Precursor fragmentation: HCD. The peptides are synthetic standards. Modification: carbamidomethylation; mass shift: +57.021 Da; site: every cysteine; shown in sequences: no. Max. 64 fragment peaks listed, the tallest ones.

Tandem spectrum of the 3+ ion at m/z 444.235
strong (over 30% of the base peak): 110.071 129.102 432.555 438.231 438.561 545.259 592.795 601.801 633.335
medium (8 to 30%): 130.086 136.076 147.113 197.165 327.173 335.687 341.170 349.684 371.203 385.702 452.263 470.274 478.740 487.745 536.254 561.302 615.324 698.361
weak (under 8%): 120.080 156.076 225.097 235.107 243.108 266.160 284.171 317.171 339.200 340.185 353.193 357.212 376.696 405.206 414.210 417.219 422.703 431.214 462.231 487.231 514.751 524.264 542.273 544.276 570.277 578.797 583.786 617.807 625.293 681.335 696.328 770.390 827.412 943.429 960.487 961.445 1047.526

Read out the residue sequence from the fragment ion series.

The precursor at m/z 444.235 with charge 3+ has a neutral mass of 1329.683 Da.

The y-ion series, read from the C-terminus, with a start of 19.018 (water plus a proton):
y1 147.113: +128.095 = K
y2 284.171: +137.058 = H
y3 371.203: +87.032 = S
y4 470.274: +99.071 = V
y5 633.335: +163.061 = Y
y6 770.390: +137.055 = H
y7 827.412: +57.022 = G
From the last y ion up to MH+: 503.28 = an unread stretch

The b ions, taken from the N-terminus, build up from a proton (1.007):
b? 357.212: +356.205 = an unread stretch
b? 561.302: +204.090 = possibly F + G
b? 698.361: +137.059 = H
b? 960.487: +262.126 = possibly V + Y
b? 1047.526: +87.039 = S
Last b -> MH+ - H2O (whole peptide): 265.15 = possibly H + K

Given the precursor mass, the b ion at 357.212 and the y ion at 827.412 break bonds that are 147.07 apart: F

Partial sequence: <gap 356.205>FGHYVSHK.

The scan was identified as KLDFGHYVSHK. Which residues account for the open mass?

The gap of 356.205 is KLD, calculated 356.206.
The peptide's calculated mass is 1329.683 Da.

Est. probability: 99%
Identified fragments: 147.113 (y1) | 284.171 (y2) | 371.203 (y3) | 470.274 (y4) | 633.335 (y5) | 317.171 (y5^2) | 770.390 (y6) | 385.702 (y6^2) | 827.412 (y7) | 414.210 (y7^2) | 487.745 (y8^2) | 545.259 (y9^2) | 601.801 (y10^2) | 357.212 (b3) | 561.302 (b5) | 698.361 (b6) | 349.684 (b6^2) | 431.214 (b7^2) | 960.487 (b8) | 1047.526 (b9) | 524.264 (b9^2) | 592.795 (b10^2) | 129.102 (y1-18) | 130.086 (y1-17) | 266.160 (y2-18) | 353.193 (y3-18) | 452.263 (y4-18) | 615.324 (y5-18) | 376.696 (y6-18^2) | 405.206 (y7-18^2) | 478.740 (y8-18^2) | 536.254 (y9-18^2) | 339.200 (b3-18) | 340.185 (b3-17) | 544.276 (b5-17) | 681.335 (b6-17) | 341.170 (b6-17^2) | 422.703 (b7-17^2) | 583.786 (b10-18^2) | 438.231 (precursor-18^3) | 438.561 (precursor-17^3) | 225.097 (int. SH) | 487.231 (int. HYVS) | 110.071 (Imm-H) | 120.080 (Imm-F) | 136.076 (Imm-Y)